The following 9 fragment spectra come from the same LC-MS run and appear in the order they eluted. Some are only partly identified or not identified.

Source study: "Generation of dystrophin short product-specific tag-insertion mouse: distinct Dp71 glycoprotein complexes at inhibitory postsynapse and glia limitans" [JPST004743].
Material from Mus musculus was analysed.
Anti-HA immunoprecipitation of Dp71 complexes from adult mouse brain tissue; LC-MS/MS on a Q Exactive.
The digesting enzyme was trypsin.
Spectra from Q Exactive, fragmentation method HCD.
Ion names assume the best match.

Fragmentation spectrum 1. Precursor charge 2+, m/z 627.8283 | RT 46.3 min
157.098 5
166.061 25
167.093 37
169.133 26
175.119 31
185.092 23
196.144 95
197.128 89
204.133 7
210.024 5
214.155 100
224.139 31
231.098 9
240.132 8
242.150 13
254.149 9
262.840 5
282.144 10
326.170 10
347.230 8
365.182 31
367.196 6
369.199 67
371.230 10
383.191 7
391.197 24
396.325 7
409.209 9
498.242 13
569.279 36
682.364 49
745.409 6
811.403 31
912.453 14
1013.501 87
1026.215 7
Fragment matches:
* 175.12 = y1
* 214.16 = a2
* 224.14 = b2-H2O
* 231.10 = internal-TE
* 242.15 = b2
* 326.17 = b3-NH3
* 369.20 = y2
* 498.24 = y3
* 569.28 = y4
* 682.36 = y5
* 811.40 = y6
* 912.45 = y7
* 1013.50 = y8
Sequence: QITTELAEH[Carbamidomethyl]R - moderate, 75%
Precursor neutral mass: 1253.642 Da

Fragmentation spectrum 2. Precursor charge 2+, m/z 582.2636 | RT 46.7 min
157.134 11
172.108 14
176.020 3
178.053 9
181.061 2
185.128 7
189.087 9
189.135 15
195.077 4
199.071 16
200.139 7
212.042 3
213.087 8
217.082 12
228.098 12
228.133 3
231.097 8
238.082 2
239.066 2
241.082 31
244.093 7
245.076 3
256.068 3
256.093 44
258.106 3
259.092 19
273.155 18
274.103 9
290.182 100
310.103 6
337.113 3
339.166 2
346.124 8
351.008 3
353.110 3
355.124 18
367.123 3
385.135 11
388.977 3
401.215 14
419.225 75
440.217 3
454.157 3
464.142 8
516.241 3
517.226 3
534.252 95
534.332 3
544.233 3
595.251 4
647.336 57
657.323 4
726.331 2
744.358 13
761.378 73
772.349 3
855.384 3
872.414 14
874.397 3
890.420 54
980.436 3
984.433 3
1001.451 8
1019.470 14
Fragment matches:
* 172.11 = y1-NH3
* 189.09 = internal-SE-CO
* 189.14 = y1
* 199.07 = internal-SE-H2O
* 200.14 = internal-NL-CO
* 213.09 = internal-ET-H2O
* 217.08 = internal-SE
* 228.13 = internal-NL
* 231.10 = internal-ET
* 241.08 = internal-EE-H2O
* 244.09 = internal-EN
* 245.08 = internal-DE
* 256.09 = b3-H2O
* 259.09 = internal-EE
* 273.16 = y2-NH3
* 274.10 = b3
* 290.18 = y2
* 346.12 = internal-SEE
* 385.14 = b4-H2O
* 401.22 = y3-H2O
* 419.23 = y3
* 516.24 = y4-H2O
* 517.23 = y4-NH3
* 534.25 = y4
* 647.34 = y5
* 744.36 = y6-NH3
* 761.38 = y6
* 872.41 = y7-H2O
* 890.42 = y7
* 1001.45 = y8-H2O
* 1019.47 = y8
Sequence: GSEENLDETR[Methyl] - strong, 90%
Modifications: methylation on R10
Share of listed intensity explained: 84%
Protein's organism: Mus musculus
Precursor neutral mass: 1162.513 Da
Order not fixed by the main ion series: G1-S2

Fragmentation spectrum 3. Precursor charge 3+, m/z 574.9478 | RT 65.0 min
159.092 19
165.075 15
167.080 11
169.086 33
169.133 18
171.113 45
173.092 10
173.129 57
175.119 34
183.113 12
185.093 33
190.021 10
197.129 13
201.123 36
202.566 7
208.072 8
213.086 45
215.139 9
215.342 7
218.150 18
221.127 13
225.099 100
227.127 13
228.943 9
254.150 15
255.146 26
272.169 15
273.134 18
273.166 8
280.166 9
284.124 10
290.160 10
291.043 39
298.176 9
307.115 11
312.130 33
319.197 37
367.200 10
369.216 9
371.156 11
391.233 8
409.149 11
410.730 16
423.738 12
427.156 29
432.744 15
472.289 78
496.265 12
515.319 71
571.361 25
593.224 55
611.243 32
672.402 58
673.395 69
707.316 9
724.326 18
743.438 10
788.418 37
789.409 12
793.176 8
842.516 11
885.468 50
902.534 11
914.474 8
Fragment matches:
* 201.12 = y2-NH3
* 218.15 = y2
* 225.10 = b2
* 280.17 = internal-PSL-H2O
* 284.12 = internal-PDA
* 298.18 = internal-PSL
* 312.13 = b3
* 319.20 = y3
* 369.22 = internal-PVTA
* 371.16 = internal-PDAS
* 409.15 = b4-H2O
* 427.16 = b4
* 515.32 = y5
* 611.24 = b6
* 673.40 = y7
* 724.33 = b7
* 788.42 = y8
* 885.47 = y9
Sequence: SHSS[Formyl]PSLNPDASPVTAK - moderate, 80%; alternatively SHS[Formyl]SPSLNPDASPVTAK - very weak, 5%
Protein's organism: Mus musculus
Precursor neutral mass: 1721.822 Da

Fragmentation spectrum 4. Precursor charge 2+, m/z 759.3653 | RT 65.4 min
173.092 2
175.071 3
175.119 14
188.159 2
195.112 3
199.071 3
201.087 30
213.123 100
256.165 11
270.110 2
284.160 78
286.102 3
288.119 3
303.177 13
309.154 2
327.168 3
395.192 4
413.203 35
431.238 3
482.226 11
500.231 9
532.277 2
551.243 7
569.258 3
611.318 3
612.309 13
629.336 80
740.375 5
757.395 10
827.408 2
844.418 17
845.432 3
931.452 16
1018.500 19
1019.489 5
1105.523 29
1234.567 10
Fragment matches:
* 173.09 = internal-AE-CO
* 175.07 = internal-SS
* 175.12 = y1
* 195.11 = b2-H2O
* 201.09 = internal-AE
* 213.12 = b2
* 256.17 = a3
* 270.11 = internal-AES-H2O
* 284.16 = b3
* 288.12 = internal-AES
* 303.18 = y2
* 309.15 = internal-QPT-H2O
* 327.17 = internal-QPT
* 395.19 = b4-H2O
* 413.20 = b4
* 431.24 = y3
* 482.23 = b5-H2O
* 500.23 = b5
* 569.26 = b6-H2O
* 612.31 = y5-NH3
* 629.34 = y5
* 740.38 = y6-NH3
* 757.40 = y6
* 844.42 = y7
* 931.45 = y8
* 1018.50 = y9
* 1105.52 = y10
* 1234.57 = y11
Sequence: [Formyl]-LAAESSSSQPTQQR - strong, 90%
Modifications: formylation on the N-terminus
Share of listed intensity explained: 95%
Protein's organism: Mus musculus
Precursor neutral mass: 1516.716 Da
Order not fixed by the main ion series: L1-A2, P10-T11

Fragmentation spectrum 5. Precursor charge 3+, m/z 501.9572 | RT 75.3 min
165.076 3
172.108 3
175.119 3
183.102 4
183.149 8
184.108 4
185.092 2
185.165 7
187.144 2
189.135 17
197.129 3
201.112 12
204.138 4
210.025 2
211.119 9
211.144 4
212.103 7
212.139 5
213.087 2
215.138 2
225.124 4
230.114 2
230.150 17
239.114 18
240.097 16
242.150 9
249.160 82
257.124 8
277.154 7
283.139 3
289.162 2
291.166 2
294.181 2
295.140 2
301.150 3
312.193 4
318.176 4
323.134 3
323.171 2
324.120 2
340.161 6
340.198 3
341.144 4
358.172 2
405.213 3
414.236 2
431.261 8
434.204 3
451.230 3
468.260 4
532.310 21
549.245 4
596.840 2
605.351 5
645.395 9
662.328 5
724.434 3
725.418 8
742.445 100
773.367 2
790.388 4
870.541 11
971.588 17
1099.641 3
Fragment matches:
* 172.11 = y1-NH3
* 183.15 = internal-PL-CO
* 187.14 = internal-LT-CO
* 189.14 = y1
* 197.13 = internal-LT-H2O
* 211.14 = internal-PL
* 212.10 = internal-QT-H2O
* 212.14 = internal-TK-H2O
* 215.14 = internal-LT
* 230.11 = internal-QT
* 230.15 = internal-TK
* 242.15 = internal-IQ
* 249.16 = a2
* 257.12 = internal-QQ
* 277.15 = b2
* 294.18 = internal-PLT-H2O
* 301.15 = y2-NH3
* 312.19 = internal-PLT
* 318.18 = y2
* 340.16 = internal-QQT-H2O
* 358.17 = internal-QQT
* 405.21 = b3
* 414.24 = y3-NH3
* 431.26 = y3
* 532.31 = y4
* 605.35 = y10-H2O²⁺
* 645.40 = y5
* 724.43 = y6-H2O
* 725.42 = y6-NH3
* 742.45 = y6
* 870.54 = y7
* 971.59 = y8
* 1099.64 = y9
Sequence: YIQQTKPLTLER[Methyl] - moderate, 75%; alternatively YIQQTKPLTLE[Methyl]R - very weak, 10%
Protein's organism: Mus musculus
Precursor neutral mass: 1502.850 Da

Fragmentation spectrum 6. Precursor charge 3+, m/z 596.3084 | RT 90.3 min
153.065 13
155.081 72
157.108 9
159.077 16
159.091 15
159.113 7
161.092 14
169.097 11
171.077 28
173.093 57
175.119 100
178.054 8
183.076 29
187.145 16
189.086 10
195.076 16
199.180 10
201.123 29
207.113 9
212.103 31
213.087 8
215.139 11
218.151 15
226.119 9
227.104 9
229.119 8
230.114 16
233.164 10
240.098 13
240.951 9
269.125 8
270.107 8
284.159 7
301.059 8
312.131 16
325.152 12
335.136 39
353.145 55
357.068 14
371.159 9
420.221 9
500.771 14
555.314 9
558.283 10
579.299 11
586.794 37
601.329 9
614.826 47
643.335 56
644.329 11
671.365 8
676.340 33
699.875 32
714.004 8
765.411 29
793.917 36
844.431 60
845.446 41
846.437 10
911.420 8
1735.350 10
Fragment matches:
* 157.11 = y1-H2O
* 173.09 = a2
* 175.12 = y1
* 183.08 = b2-H2O
* 226.12 = y3²⁺
* 270.11 = b3-H2O
* 371.16 = b4-H2O
* 500.77 = y8²⁺
* 586.79 = y9²⁺
* 643.34 = y10²⁺
* 676.34 = y5
* 699.88 = y11²⁺
* 793.92 = y13²⁺
* 844.43 = y7
Sequence: EASTLID[Carbamidomethyl]RPAPQFER - moderate, 75%
Precursor neutral mass: 1785.903 Da

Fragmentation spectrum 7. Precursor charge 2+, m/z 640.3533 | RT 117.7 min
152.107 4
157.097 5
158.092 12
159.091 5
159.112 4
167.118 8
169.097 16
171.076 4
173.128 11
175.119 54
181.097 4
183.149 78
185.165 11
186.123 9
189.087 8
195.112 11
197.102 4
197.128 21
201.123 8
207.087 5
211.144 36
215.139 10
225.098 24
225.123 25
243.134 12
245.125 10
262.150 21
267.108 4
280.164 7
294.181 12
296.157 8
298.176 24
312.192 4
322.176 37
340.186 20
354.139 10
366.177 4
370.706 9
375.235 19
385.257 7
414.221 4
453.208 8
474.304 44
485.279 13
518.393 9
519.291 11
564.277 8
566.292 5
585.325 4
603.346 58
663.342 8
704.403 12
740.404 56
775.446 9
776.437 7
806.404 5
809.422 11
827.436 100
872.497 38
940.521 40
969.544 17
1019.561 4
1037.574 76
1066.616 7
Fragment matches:
* 158.09 = y1-NH3
* 173.13 = internal-LS-CO
* 175.12 = y1
* 183.15 = internal-PL-CO
* 197.10 = internal-SH-CO
* 201.12 = internal-LS
* 207.09 = internal-SH-H2O
* 211.14 = internal-PL
* 215.14 = a2
* 225.10 = internal-SH
* 225.12 = b2-H2O
* 243.13 = b2
* 245.13 = y2-NH3
* 262.15 = y2
* 267.11 = internal-HE
* 280.16 = internal-PLS-H2O
* 298.18 = internal-PLS
* 312.19 = a3
* 322.18 = b3-H2O
* 340.19 = b3
* 354.14 = internal-SHE
* 366.18 = internal-HEV
* 370.71 = y6²⁺
* 375.24 = y3
* 414.22 = y7²⁺
* 453.21 = internal-SHEV
* 474.30 = y4
* 519.29 = y9²⁺
* 564.28 = internal-PLSHE
* 603.35 = y5
* 663.34 = internal-PLSHEV
* 740.40 = y6
* 806.40 = b7
* 809.42 = y7-H2O
* 827.44 = y7
* 940.52 = y8
* 1019.56 = y9-H2O
* 1037.57 = y9
Sequence: [Formyl]-LTPLSHEVISR - strong, 90%
Modifications: formylation on the N-terminus
Share of listed intensity explained: 77%
Protein's organism: Mus musculus
Precursor neutral mass: 1278.692 Da
Order not fixed by the main ion series: L1-T2

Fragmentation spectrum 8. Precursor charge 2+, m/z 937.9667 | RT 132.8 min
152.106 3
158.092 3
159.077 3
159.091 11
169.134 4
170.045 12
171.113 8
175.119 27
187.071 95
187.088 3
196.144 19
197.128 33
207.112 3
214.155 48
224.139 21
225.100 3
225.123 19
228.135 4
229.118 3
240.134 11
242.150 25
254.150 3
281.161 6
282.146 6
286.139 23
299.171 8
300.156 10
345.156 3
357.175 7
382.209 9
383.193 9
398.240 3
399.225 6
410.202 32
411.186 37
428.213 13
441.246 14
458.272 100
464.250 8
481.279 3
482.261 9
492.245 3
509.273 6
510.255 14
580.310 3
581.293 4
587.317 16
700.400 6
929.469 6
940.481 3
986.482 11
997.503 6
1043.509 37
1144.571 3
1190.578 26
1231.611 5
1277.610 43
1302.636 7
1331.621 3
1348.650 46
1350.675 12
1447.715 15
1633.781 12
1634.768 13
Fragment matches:
* 158.09 = y1-NH3
* 159.08 = internal-AS
* 171.11 = internal-LG
* 175.12 = y1
* 187.07 = internal-GE
* 214.16 = a2
* 224.14 = b2-H2O
* 225.12 = b2-NH3
* 228.14 = internal-NI
* 229.12 = internal-EV
* 242.15 = b2
* 281.16 = b3-H2O
* 282.15 = b3-NH3
* 286.14 = internal-GEV
* 299.17 = b3
* 300.16 = internal-LGE
* 357.18 = internal-NIE
* 399.23 = internal-LGEV
* 410.20 = b4-H2O
* 411.19 = b4-NH3
* 428.21 = b4
* 441.25 = y4-NH3
* 458.27 = y4
* 509.27 = b5-H2O
* 510.26 = b5-NH3
* 580.31 = b6-H2O
* 581.29 = b6-NH3
* 587.32 = y5
* 700.40 = y6
* 929.47 = y8
* 986.48 = y9
* 1043.51 = y10
* 1190.58 = y11
* 1277.61 = y12
* 1331.62 = y13-NH3
* 1348.65 = y13
* 1447.72 = y14
* 1633.78 = y16
Sequence: QLGEVASFGGS[Formyl]NIEPSVR - strong, 90%
Modifications: formylation on S11
Share of listed intensity explained: 79%
Protein's organism: Mus musculus
Precursor neutral mass: 1873.919 Da
Order not fixed by the main ion series: Q1-L2, S11-N12, P15-V17

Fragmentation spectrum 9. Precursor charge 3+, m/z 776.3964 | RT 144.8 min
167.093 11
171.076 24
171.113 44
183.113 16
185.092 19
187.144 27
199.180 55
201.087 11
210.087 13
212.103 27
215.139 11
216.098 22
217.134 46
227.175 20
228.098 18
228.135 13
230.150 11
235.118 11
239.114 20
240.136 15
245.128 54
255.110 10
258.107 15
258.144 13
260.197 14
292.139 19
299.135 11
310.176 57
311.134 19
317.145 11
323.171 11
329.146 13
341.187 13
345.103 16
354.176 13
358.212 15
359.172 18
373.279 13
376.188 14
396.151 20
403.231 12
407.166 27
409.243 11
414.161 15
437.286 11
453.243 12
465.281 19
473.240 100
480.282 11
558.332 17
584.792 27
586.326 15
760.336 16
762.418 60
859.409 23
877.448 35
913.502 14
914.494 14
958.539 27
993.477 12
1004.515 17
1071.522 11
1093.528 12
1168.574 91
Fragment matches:
* 171.11 = b2
* 230.15 = a3
* 240.14 = b3-H2O
* 258.14 = b3
* 299.14 = internal-TTN-H2O
* 310.18 = y2
* 317.15 = internal-TTN
* 354.18 = internal-PNAA
* 358.21 = internal-PFL
* 359.17 = internal-NPF
* 376.19 = internal-FLD
* 407.17 = internal-PHD[Carbamidomethyl]
* 409.24 = y3
* 453.24 = internal-PNAAV
* 473.24 = internal-PFLD
* 480.28 = y4
* 584.79 = y10²⁺
* 586.33 = internal-PFLDI
* 762.42 = y7
* 877.45 = y15²⁺
* 1071.52 = y9
* 1168.57 = y10
Sequence: IGSTTNPFLDIPHD[Carbamidomethyl]PNAAVYK - very weak, 35%
Precursor neutral mass: 2326.167 Da